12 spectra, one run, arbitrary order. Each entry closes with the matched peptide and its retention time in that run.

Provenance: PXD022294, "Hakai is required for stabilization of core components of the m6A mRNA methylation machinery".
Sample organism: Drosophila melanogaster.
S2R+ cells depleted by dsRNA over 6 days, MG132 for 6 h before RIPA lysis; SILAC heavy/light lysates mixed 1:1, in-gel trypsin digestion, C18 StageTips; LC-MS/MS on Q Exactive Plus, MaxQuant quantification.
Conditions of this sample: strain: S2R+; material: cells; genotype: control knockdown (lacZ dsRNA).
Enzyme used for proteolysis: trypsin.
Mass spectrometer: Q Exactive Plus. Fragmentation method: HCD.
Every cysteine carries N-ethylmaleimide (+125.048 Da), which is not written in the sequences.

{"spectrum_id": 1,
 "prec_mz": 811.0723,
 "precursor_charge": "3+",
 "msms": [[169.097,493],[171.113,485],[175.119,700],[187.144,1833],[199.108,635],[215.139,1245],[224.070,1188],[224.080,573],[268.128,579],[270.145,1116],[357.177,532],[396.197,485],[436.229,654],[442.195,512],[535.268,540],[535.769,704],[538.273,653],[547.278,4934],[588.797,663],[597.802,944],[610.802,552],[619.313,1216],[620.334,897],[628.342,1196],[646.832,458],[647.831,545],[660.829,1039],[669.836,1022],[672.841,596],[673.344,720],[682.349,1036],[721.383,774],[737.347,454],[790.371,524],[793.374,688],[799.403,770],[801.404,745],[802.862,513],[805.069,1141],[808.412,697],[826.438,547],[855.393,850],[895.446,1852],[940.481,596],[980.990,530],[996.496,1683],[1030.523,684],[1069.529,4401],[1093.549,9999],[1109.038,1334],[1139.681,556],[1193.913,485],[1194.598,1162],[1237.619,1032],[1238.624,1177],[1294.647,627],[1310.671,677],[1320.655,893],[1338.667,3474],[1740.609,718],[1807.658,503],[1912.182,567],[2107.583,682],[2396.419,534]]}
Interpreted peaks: PA internal 169.097; PT-CO internal 171.113; y1 175.119; a2 187.144; PT internal 199.108; b2 215.139; PAT internal 270.145; y8-NH3 2+ 396.197; PTNE internal 442.195; b9 2+ 535.268; b9 2+ isotope 535.769; y11-H2O 2+ 538.273; y11 2+ 547.278; y12-H2O 2+ 588.797; y12 2+ 597.802; b11-NH3 2+ 610.802; b11 2+ 619.313; y6 620.334; b5 628.342; b12-H2O 2+ 660.829; b12 2+ 669.836; y14-H2O 2+ 672.841; y14-H2O 2+ isotope 673.344; y7 721.383; prec-H2O 3+ 805.069; y8 808.412; b7 826.438; y9 895.446; b8 940.481; y10 996.496; b9 1069.529; y11 1093.549; y21 2+ 1109.038; y12 1194.598; b11 1237.619; b11 isotope 1238.624; a12 1310.671; b12-H2O 1320.655; b12 1338.667
First choice: TLEQRPTNEPATPTSSTTSASVR - confident, 99%
tR = 69.7 min

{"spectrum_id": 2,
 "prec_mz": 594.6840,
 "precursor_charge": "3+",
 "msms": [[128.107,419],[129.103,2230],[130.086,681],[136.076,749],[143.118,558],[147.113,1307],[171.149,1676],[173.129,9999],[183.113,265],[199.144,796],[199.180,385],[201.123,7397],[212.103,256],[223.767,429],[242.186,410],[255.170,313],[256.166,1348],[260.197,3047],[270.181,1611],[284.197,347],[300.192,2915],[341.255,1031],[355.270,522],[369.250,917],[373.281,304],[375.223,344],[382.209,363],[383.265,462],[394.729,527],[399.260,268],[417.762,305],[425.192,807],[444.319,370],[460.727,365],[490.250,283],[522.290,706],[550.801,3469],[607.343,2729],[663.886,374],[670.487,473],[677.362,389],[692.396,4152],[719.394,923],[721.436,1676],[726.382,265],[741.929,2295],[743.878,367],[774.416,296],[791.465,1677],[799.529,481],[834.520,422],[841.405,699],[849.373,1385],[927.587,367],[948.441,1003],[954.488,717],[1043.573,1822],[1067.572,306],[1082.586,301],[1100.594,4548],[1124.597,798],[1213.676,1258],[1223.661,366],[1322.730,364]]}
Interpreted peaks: y1-H2O 129.103; y1-NH3 130.086; y1 147.113; VV-CO internal 171.149; a2 173.129; b2-H2O 183.113; VV internal 199.144; b2 201.123; PN internal 212.103; y2-H2O 242.186; VVG internal 256.166; y2 260.197; VGL internal 270.181; GLI internal 284.197; b3 300.192; VVGL internal 369.250; y3 375.223; IGPN internal 382.209; VGLI internal 383.265; b4 399.260; y4 490.250; y9 2+ 522.290; y10 2+ 550.801; y11 2+ 607.343; y12 2+ 663.886; y13 2+ 692.396; y6 719.394; y14 2+ 741.929; y15 2+ 791.465; y9 1043.573; y10-H2O 1082.586; y10 1100.594; y11 1213.676
First choice: TVVVGLIGPNITKDDLK - confident, 99%
Apparently also in the isolation window: GGM[+15.9949]QELIALIK [z=2] - y3 373.281; y4 444.319; y6 670.487; y7 799.529; y8 927.587
tR = 153.6 min

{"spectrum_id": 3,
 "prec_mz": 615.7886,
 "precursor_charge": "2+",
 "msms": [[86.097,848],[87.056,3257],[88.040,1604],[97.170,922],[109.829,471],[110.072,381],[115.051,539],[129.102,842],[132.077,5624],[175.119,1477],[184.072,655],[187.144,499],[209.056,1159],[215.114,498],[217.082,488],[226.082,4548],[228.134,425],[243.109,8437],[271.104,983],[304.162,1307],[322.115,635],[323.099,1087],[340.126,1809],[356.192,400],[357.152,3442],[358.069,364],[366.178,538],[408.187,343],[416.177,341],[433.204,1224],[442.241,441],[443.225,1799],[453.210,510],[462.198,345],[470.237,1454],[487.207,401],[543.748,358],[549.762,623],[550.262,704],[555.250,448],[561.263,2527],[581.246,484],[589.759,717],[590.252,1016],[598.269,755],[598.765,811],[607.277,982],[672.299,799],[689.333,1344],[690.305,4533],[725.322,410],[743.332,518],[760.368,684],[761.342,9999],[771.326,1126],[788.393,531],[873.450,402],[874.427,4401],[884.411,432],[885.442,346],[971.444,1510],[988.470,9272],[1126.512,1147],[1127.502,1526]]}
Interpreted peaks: imm. L/I 86.097; a1 87.056; y1 175.119; a2 215.114; b2-NH3 226.082; NL internal 228.134; b2 243.109; y2 304.162; b3-NH3 340.126; QNL internal 356.192; b3 357.152; y3-NH3 416.177; y3 433.204; a4 442.241; b4-NH3 453.210; b4 470.237; y9-H2O 2+ 549.762; y9-H2O 2+ isotope 550.262; y4 561.263; prec-NH3 2+ 607.277; y5-H2O 672.299; y5 690.305; y6-H2O 743.332; y6 761.342; y7 874.427; y8-NH3 971.444; y8 988.470
First choice: NQNLAEQEER - confident, 99%
tR = 33.2 min

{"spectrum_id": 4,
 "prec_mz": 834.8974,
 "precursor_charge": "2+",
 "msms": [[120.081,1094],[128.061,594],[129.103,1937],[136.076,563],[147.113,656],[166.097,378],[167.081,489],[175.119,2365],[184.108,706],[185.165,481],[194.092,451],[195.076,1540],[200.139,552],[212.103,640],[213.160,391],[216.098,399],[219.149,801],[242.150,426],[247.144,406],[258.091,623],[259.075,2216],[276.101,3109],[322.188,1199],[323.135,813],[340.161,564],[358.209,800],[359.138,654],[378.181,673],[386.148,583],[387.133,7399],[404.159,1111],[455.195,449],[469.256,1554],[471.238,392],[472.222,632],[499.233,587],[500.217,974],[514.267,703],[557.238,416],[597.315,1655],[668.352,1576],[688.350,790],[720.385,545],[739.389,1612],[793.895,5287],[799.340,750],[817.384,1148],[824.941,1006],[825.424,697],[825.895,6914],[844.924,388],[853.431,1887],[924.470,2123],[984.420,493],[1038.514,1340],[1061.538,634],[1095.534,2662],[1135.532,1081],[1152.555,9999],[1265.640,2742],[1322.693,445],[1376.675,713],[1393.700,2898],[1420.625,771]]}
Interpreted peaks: imm. F 120.081; y1 175.119; b2-CH4SO 212.103; QL internal 242.150; b2-H2O 258.091; b2-NH3 259.075; b2 276.101; y2 322.188; b3-CH4SO 340.161; b3-H2O 386.148; b3-NH3 387.133; b3 404.159; y3 469.256; b4-H2O 499.233; b4-NH3 500.217; b5-NH3 557.238; y4 597.315; y5 668.352; y6 739.389; b8-NH3 799.340; prec-H2O 2+ 825.895; y7 853.431; y8 924.470; b10-NH3 984.420; y9 1038.514; y10 1095.534; y11-NH3 1135.532; y11 1152.555; y12 1265.640; y13-NH3 1376.675; y13 1393.700
First choice: QM[+15.9949]QLGGNANAAQFFR - confident, 99%
tR = 124.5 min

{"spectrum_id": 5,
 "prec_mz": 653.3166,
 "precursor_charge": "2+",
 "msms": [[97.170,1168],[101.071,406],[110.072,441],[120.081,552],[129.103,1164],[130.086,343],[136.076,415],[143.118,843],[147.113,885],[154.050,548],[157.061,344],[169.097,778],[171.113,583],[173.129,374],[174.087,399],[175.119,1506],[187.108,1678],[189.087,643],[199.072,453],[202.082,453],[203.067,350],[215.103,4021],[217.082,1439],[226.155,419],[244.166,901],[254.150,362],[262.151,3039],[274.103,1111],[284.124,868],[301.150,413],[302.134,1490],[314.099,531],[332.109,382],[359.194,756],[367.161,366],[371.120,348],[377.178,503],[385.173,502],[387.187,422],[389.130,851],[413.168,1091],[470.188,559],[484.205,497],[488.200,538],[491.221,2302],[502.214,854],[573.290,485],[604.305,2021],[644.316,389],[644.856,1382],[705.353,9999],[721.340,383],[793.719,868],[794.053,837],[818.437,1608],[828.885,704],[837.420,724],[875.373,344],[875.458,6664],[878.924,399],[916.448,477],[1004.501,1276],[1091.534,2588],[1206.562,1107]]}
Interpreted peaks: GI-CO internal 143.118; GI internal 171.113; y1 175.119; a2 187.108; SE-CO internal 189.087; SE-H2O internal 199.072; DS internal 203.067; b2 215.103; SE internal 217.082; y2 262.151; SEG internal 274.103; b3-H2O 284.124; b3 302.134; DSE-H2O internal 314.099; DSE internal 332.109; y3 377.178; SEGI internal 387.187; DSEG internal 389.130; b4-H2O 413.168; b5-H2O 470.188; b5 488.200; y4 491.221; y5 604.305; prec-H2O 2+ 644.316; y6 705.353; y7 818.437; y8 875.458; y9 1004.501; y10 1091.534; y11 1206.562
First choice: VDSEGITLNDSR - confident, 99%
tR = 78.4 min

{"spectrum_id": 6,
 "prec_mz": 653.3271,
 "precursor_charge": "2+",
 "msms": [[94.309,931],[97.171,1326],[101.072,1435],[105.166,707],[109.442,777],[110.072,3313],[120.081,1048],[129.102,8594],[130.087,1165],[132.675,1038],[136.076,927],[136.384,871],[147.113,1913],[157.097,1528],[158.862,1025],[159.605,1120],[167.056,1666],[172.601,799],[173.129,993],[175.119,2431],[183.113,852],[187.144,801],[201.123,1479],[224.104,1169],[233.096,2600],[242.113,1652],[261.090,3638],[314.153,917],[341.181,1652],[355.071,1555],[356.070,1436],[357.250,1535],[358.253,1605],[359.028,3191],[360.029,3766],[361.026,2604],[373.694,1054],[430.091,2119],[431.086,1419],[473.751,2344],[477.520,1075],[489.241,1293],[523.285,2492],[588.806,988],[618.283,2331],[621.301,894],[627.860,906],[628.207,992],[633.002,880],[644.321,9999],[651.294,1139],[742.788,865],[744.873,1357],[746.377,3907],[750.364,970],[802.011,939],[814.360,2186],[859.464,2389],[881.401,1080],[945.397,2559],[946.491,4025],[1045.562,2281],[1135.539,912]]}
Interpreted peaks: y1 175.119; a2 233.096; b2 261.090; y6 2+ 373.694; y8 2+ 473.751; y4 489.241; y9 2+ 523.285; y10 2+ 588.806; y5 618.283; prec-H2O 2+ 644.321; y6 746.377; y7 859.464; y8 946.491; y9 1045.562
First choice: EMVSLKEENAR - confident, 99%
tR = 60.0 min

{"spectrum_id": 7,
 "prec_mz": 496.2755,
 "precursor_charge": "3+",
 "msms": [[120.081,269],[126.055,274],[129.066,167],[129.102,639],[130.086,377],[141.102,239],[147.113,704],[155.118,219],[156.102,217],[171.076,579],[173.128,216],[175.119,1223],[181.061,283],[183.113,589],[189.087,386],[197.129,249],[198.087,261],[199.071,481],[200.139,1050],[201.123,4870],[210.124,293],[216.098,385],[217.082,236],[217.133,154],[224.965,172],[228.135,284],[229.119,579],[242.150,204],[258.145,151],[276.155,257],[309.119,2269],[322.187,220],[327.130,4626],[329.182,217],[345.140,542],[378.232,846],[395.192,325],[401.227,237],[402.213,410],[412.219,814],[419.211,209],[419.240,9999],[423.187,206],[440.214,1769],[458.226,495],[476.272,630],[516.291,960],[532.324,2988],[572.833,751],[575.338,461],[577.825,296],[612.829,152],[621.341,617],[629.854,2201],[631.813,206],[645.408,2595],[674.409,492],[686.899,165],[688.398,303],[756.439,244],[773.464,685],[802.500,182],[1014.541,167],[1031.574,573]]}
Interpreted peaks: y1-H2O 129.102; y1-NH3 130.086; y1 147.113; a2 201.123; b2 229.119; y2-H2O 258.145; y2 276.155; y4 476.272; y9 2+ 516.291; y10 2+ 572.833; y5 575.338; y11-NH3 2+ 621.341; y11 2+ 629.854; y6 674.409; y7 802.500; y9-NH3 1014.541; y9 1031.574
First choice: DLNINDKVVSLEK - confident, 99%
tR = 121.4 min

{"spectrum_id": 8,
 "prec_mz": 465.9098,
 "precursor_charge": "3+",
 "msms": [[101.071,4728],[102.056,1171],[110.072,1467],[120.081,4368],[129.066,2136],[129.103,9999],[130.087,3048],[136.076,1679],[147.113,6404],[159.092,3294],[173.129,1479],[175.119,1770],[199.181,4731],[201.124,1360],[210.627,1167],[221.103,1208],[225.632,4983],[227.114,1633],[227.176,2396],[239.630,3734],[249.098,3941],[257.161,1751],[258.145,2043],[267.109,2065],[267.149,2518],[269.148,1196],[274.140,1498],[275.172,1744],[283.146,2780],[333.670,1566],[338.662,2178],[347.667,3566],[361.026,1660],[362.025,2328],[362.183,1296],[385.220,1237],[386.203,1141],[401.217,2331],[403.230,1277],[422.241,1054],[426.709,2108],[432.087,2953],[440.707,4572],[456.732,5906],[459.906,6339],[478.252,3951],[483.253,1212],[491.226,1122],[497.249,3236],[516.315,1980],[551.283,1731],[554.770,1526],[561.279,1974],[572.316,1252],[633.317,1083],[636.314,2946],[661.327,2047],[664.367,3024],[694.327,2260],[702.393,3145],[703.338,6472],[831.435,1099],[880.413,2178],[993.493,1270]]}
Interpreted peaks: imm. Q 101.071; imm. E 102.056; imm. H 110.072; y1-H2O 129.103; y1-NH3 130.087; y1 147.113; imm. W 159.092; b2-NH3 227.114; b4 2+ 239.630; y2-H2O 257.161; y2-NH3 258.145; b5-H2O 2+ 274.140; y2 275.172; b5 2+ 283.146; b6-H2O 2+ 338.662; b6 2+ 347.667; y3-H2O 385.220; y3-NH3 386.203; y3 403.230; b7 2+ 440.707; prec-H2O 3+ 459.906; b4 478.252; b8 2+ 497.249; y4 516.315; b9 2+ 561.279; b6 694.327; y5 702.393; y6 831.435; b7 880.413; b8 993.493
First choice: SRPHSEWLQQK - confident, 99%
tR = 43.4 min

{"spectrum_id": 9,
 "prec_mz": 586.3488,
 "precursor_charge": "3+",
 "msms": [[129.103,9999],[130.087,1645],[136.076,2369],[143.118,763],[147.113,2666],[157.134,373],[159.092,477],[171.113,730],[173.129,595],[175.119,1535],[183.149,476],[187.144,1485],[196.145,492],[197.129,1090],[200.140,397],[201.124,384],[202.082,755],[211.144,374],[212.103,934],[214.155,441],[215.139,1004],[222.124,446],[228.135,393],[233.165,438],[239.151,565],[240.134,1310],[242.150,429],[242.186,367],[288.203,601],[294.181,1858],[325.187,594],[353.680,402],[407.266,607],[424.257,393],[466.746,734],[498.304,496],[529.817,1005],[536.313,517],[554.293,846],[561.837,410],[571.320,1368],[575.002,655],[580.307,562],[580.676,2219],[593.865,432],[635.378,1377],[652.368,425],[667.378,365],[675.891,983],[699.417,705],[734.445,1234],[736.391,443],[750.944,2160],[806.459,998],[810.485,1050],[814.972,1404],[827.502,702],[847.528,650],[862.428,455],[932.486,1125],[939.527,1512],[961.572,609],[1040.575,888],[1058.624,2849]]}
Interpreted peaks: y1-H2O 129.103; y1-NH3 130.087; y1 147.113; NI-CO internal 200.140; SN internal 202.082; PN internal 212.103; NI internal 228.135; b2-H2O 239.151; b2-NH3 240.134; IK internal 242.186; y2 294.181; PNI internal 325.187; y3 407.266; PNIV internal 424.257; y9 2+ 529.817; y4 536.313; b5-NH3 554.293; b10 2+ 561.837; b5 571.320; prec-NH3 3+ 580.676; y10 2+ 593.865; y5 635.378; PNIVVE internal 652.368; b12-NH3 2+ 667.378; b12 2+ 675.891; b6 699.417; y6 734.445; y13 2+ 750.944; y14-NH3 2+ 806.459; y14 2+ 814.972; y7 847.528; y8 961.572; y9 1058.624
First choice: KQSNIKPNIVVEIFK - confident, 99%
tR = 136.5 min

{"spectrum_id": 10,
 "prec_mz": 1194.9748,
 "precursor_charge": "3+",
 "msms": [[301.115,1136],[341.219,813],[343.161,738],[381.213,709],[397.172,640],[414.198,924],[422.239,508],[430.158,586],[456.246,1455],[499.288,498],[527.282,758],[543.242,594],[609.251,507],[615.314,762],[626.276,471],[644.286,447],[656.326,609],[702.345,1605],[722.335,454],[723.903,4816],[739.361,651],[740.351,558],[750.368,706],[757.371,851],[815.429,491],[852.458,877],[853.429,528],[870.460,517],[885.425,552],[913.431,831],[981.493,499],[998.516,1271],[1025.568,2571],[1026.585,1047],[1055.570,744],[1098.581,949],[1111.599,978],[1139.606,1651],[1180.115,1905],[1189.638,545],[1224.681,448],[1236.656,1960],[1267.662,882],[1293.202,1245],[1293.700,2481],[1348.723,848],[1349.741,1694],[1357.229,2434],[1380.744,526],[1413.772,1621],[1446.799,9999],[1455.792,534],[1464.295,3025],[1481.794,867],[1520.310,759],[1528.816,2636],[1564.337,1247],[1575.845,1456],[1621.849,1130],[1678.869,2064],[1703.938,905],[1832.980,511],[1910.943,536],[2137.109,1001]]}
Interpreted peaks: NDA internal 301.115; b3 341.219; y6-NH3 2+ 343.161; y3 381.213; LNDA internal 414.198; PPLN internal 422.239; NDAE internal 430.158; b4 456.246; a5 499.288; b5 527.282; y5 615.314; b6 656.326; y6 702.345; y13 2+ 723.903; b7-H2O 739.361; b7-NH3 740.351; b7 757.371; y7 815.429; b8-NH3 853.429; b8 870.460; b9-NH3 981.493; b9 998.516; y9 1025.568; y19 2+ 1098.581; b10 1111.599; y10 1139.606; y20 2+ 1180.115; b11 1224.681; y21 2+ 1236.656; y22 2+ 1293.202; y22 2+ isotope 1293.700; y23-NH3 2+ 1348.723; y12 1349.741; y23 2+ 1357.229; y24 2+ 1413.772; y13 1446.799; y25-NH3 2+ 1455.792; y25 2+ 1464.295; y26-NH3 2+ 1520.310; y26 2+ 1528.816; y27 2+ 1564.337; y14 1575.845; y28 2+ 1621.849; y29 2+ 1678.869; y15 1703.938; y16 1832.980; b18 2137.109
First choice: LLNDAETLQLLYSYLEKEPPLNPLLSSFFSK - confident, 99%
tR = 218.3 min

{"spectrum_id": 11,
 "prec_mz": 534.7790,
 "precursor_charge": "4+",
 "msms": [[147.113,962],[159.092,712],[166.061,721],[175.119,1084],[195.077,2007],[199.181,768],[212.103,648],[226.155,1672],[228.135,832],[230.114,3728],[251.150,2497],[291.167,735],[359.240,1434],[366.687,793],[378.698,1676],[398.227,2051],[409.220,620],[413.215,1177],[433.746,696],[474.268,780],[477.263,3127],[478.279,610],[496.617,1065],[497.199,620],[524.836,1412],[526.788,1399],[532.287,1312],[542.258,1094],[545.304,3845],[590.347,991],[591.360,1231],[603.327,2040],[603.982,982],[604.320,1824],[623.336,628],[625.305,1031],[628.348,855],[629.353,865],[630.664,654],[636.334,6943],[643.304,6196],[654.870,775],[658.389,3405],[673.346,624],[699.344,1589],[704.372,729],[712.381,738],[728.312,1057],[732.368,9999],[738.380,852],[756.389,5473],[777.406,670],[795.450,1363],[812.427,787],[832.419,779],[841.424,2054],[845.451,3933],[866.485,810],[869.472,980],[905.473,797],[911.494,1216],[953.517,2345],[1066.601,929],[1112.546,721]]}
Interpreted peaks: y1 175.119; b2-H2O 212.103; b4 2+ 228.135; b2 230.114; y3 359.240; y7 2+ 398.227; ISAH internal 409.220; y8 2+ 433.746; y4 474.268; y9 2+ 477.263; y5 545.304; y11 2+ 590.347; y16 3+ 603.982; y16 3+ isotope 604.320; y17 3+ 636.334; y12 2+ 654.870; y6 658.389; y13 2+ 712.381; PKEEDE internal 728.312; y7 795.450; y15-H2O 2+ 832.419; y15 2+ 841.424; y8 866.485; y16 2+ 905.473; y9 953.517; y10 1066.601
First choice: TQPKEEDELISAHIADAIR - confident, 99%
Apparently also in the isolation window: DRLFAEILTEHEK [z=3] - y1 147.113; y3 413.215; b4 532.287; y4 542.258; b5 603.327; y5 643.304; b6 732.368; y6 756.389; b7 845.451; y7 869.472
tR = 135.1 min

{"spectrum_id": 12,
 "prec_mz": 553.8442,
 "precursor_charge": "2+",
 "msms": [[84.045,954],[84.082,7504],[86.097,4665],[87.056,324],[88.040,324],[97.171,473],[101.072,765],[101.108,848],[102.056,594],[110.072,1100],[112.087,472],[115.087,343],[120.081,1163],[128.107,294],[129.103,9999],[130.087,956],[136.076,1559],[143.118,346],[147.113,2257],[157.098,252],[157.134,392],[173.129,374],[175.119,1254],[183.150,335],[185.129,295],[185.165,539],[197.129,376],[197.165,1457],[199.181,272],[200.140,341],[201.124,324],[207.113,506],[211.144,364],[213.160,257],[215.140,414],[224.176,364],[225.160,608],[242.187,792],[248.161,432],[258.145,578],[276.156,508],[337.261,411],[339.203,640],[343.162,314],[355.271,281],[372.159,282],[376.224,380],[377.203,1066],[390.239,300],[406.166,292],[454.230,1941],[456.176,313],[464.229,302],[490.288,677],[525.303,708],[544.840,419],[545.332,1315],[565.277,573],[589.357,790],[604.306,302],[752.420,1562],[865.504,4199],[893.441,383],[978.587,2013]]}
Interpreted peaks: imm. E-H2O 84.045; imm. K-NH3 84.082; imm. L/I 86.097; a1 101.108; imm. E 102.056; y1-H2O 129.103; y1-NH3 130.087; imm. Y 136.076; y1 147.113; b2-H2O 224.176; b2-NH3 225.160; b2 242.187; y2-H2O 258.145; y2 276.156; b3-H2O 337.261; b3 355.271; LYV internal 376.224; y3 377.203; LLY internal 390.239; y4 490.288; prec-H2O 2+ 544.840; prec-NH3 2+ 545.332; y5 589.357; y6 752.420; y7 865.504; y8 978.587
First choice: KLLYVLTEK - confident, 99%
tR = 105.8 min